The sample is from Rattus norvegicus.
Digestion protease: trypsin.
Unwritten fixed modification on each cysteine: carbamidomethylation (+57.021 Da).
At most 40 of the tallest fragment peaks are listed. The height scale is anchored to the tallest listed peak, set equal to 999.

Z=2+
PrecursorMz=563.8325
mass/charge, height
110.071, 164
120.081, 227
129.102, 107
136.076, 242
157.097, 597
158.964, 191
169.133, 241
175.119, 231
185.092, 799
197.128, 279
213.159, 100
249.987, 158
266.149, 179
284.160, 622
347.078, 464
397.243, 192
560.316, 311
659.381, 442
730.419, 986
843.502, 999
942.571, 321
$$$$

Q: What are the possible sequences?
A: SPVLAVSLGQR [near certain, 99%]

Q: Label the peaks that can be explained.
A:
157.10  a2
169.13  int. PV-CO
175.12  y1
185.09  b2
197.13  int. PV
213.16  int. VL
266.15  b3-H2O
284.16  b3
397.24  b4
560.32  y5
659.38  y6
730.42  y7
843.50  y8
942.57  y9

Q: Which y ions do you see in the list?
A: y1, y5, y6, y7, y8 and y9.

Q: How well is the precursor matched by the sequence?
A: Computed m/z 563.8326, giving -0.1 ppm error.